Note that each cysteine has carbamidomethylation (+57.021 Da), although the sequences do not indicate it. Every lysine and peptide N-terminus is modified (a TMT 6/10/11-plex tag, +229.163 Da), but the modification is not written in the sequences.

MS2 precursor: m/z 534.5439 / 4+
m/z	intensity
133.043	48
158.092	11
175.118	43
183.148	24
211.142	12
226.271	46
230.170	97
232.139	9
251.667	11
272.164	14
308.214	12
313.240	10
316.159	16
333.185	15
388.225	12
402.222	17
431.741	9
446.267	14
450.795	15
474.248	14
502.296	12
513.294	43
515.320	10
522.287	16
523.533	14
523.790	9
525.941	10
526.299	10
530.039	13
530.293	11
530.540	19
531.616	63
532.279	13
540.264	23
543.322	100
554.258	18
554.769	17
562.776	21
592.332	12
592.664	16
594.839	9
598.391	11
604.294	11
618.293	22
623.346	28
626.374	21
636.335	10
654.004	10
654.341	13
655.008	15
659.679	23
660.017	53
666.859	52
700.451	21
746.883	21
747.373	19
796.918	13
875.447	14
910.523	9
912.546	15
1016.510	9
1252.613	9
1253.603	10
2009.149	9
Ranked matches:
#1 RGSLCSGCQKPITGR (confident, 99%)
Modifications: only the fixed ones; Molecular formula: C82[13C]8H157N27[15N]2O26S2; Theoretical neutral mass: 2134.1505 Da; Precursor error: -1.9 ppm; Intensity explained: 62%; Cleavages seen: 12 of 14; Protein match: Paxillin (PXN, P49023); Protein positions: 531-545; Order not shown by the fragments: G2-L4
Peak assignments:
- 133.043: immonium C(cam)
- 158.092: y1-NH3
- 175.118: y1
- 183.148: PI-CO internal
- 211.142: PI internal
- 230.170: tag ion
- 232.139: y2
- 272.164: y5 2+
- 316.159: y3-NH3
- 333.185: y3
- 402.222: b5 2+
- 446.267: y4
- 450.795: y6 2+
- 474.248: b7 2+
- 513.294: b3-NH3
- 526.299: y5-NH3
- 530.039: precursor-H2O 4+
- 530.293: precursor-NH3 4+
- 530.540: precursor-NH3 4+ 13C
- 531.616: b10 3+
- 543.322: y5
- 554.258: b8 2+
- 594.839: y8 2+
- 618.293: b9 2+
- 623.346: y9 2+
- 626.374: b4-NH3
- 654.341: b14 3+
- 666.859: y10 2+
- 746.883: y11 2+
- 796.918: b10 2+
- 875.447: y14 2+

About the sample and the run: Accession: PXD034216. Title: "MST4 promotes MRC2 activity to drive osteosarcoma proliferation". In terms of species, the sample is from Homo sapiens. Sample conditions: strain: SaOS-2; material: osteosarcoma cells; tmt mix: MST4 overexpression and empty vector control, three replicates each. Digestion of the proteins employed trypsin. Acquired on Orbitrap Fusion with HCD.